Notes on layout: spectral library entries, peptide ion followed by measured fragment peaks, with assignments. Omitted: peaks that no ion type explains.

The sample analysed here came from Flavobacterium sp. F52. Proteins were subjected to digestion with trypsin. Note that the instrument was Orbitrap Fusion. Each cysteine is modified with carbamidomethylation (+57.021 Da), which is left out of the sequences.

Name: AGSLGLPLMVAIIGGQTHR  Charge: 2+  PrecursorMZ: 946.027
```text
696.889 [1.00] = y13++;
768.410 [0.80] = y7;
655.326 [0.64] = y6;
952.531 [0.55] = y9;
499.285 [0.48] = b6;
386.199 [0.47] = b5;
709.419 [0.43] = b8;
481.277 [0.42] = b6-H2O;
471.291 [0.36] = a6;
1051.588 [0.35] = y10;
368.196 [0.31] = b5-H2O;
881.488 [0.31] = y8;
753.426 [0.25] = y14++;
1392.774 [0.24] = y13;
937.509 [0.15] = parent-NH3++;
625.372 [0.13] = int(PLMVAI);
342.180 [0.12] = int(PLM);
598.301 [0.12] = y5;
1123.645 [0.09] = b12;
781.937 [0.09] = y15++;
992.560 [0.08] = b11-H2O
```
How sure: 99%

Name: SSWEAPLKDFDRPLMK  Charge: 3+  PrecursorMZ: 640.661
```text
715.894 [1.00] = y12++;
780.414 [0.82] = y13++;
582.636 [0.74] = y14+++;
680.372 [0.69] = y11++;
873.952 [0.66] = y14++ isotope;
873.452 [0.57] = y14++;
611.646 [0.30] = y15+++;
634.987 [0.28] = parent-NH3+++;
343.138 [0.18] = b3-H2O;
771.407 [0.16] = y13-H2O++;
490.193 [0.15] = b4;
759.417 [0.10] = y6;
771.899 [0.08] = y13-NH3++;
316.128 [0.08] = int(WE);
1021.511 [0.08] = y8;
887.438 [0.07] = b15++;
361.150 [0.07] = b3;
634.657 [0.07] = parent-H2O+++;
864.448 [0.06] = y14-H2O++;
916.969 [0.06] = y15++;
575.311 [0.06] = y9++;
671.862 [0.06] = y11-NH3++;
671.368 [0.06] = y11-H2O++;
821.912 [0.06] = b14++;
561.225 [0.05] = b5;
403.158 [0.04] = int(SWE)
```
How sure: 99%